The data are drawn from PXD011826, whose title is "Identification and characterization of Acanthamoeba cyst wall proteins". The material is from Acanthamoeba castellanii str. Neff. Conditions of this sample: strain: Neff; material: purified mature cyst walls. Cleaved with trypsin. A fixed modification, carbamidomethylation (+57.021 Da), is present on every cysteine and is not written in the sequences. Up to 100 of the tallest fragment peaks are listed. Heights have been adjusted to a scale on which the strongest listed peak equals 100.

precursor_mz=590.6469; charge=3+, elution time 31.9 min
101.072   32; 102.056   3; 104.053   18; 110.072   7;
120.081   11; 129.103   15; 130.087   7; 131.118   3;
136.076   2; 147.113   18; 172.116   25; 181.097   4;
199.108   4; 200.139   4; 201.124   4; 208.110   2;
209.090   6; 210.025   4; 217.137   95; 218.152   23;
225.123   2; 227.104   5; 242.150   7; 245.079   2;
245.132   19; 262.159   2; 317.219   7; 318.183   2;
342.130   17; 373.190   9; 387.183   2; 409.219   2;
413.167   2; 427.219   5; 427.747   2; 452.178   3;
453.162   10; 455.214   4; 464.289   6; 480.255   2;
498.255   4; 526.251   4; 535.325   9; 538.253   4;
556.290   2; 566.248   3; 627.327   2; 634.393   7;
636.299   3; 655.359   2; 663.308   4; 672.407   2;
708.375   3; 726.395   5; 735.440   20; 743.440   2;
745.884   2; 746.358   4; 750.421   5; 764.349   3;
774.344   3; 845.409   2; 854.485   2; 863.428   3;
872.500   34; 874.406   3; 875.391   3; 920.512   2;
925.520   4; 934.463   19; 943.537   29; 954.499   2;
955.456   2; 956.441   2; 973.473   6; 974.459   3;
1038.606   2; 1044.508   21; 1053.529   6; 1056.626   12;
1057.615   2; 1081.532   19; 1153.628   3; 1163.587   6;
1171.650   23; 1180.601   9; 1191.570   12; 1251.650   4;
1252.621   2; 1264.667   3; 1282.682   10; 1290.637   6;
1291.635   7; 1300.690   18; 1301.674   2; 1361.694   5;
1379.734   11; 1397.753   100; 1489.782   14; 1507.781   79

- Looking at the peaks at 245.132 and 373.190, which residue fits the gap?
  Spacing 128.058 -> glutamine (Q), residue mass 128.059.

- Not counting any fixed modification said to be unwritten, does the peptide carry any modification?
  No, none to report.

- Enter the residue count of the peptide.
  It has 16 residues.

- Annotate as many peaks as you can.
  [(147.11, "y1"), (218.15, "y2"), (317.22, "y3"), (464.29, "y4"), (535.33, "y5"), (634.39, "y6"), (735.44, "y7"), (872.50, "y8"), (943.54, "y9"), (1056.63, "y10"), (1171.65, "y11"), (1300.69, "y12"), (1397.75, "y13"), (245.13, "b2"), (373.19, "b3"), (129.10, "y1-H2O"), (130.09, "y1-NH3"), (200.14, "y2-H2O"), (201.12, "y2-NH3"), (854.49, "y8-H2O"), (427.75, "y8-H2O²⁺"), (925.52, "y9-H2O"), (1038.61, "y10-H2O"), (1153.63, "y11-H2O"), (1282.68, "y12-H2O"), (1379.73, "y13-H2O"), (1507.78, "y14-H2O"), (217.14, "a2"), (199.11, "int(PE-CO)"), (209.09, "int(PE-H2O)"), (227.10, "int(PE)"), (242.15, "int(IQ)"), (245.08, "int(ED)"), (318.18, "int(VAF)"), (342.13, "int(PED)"), (409.22, "int(AHTV)"), (455.21, "int(PEDI)"), (526.25, "int(PEDIA)"), (663.31, "int(PEDIAH)"), (101.07, "imm Q"), (102.06, "imm E"), (104.05, "imm M"), (110.07, "imm H"), (120.08, "imm F")]

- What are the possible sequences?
  MIQPEDIAHTVAFVAK
Match confidence: 99%
Next best: n/a

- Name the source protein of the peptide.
  3-oxoacyl-[acyl-carrier-protein] reductase (ACA1_045290, L8H156), residues 203 to 218.

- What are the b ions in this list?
  b2 and b3.

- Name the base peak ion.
  At m/z 1397.753 the ion is y13, which denotes the last 13 residues (PEDIAHTVAFVAK), charge 1+.

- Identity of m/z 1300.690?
  The ion at m/z 1300.690 is y12, corresponding to the last 12 residues (EDIAHTVAFVAK), charge 1+.